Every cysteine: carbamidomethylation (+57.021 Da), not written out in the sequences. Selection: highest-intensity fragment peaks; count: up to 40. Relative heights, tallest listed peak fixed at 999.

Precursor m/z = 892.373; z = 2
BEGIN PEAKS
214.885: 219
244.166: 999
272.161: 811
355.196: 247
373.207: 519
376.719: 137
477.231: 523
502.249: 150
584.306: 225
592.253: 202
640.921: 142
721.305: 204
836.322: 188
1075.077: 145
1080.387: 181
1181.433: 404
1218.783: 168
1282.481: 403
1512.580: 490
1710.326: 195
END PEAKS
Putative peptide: K(lac)ATETTDEDEDGGSEK (probable, 90%)
PTMs: lactylation on K1
Elemental formula: C69H110N18O37
Monoisotopic mass: 1782.7279 Da
Cleavages seen: 9 of 15
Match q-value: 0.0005
Taxon: Homo sapiens
Residues whose order the peaks leave open: K1-A2, D7-E8, G12-K16
Peak annotations: 244.17 is a2, 272.16 is b2, 355.20 is b3-H2O, 373.21 is b3, 477.23 is y5, 502.25 is b4, 592.25 is y6, 721.31 is y7, 836.32 is y8, 1080.39 is y10, 1181.43 is y11, 1282.48 is y12, 1512.58 is y14

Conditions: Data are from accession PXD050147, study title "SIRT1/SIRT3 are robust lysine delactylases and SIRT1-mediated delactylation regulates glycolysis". This one is from Homo sapiens. Conditions of this sample: strain: HepG2; material: cells; health: hepatoblastoma; genotype: wild type; extract: lysine lactylation peptide enrichment (pan anti-Kla). Proteins were subjected to digestion with trypsin. For these measurements the instrument was Q Exactive HF and fragmentation was done by HCD.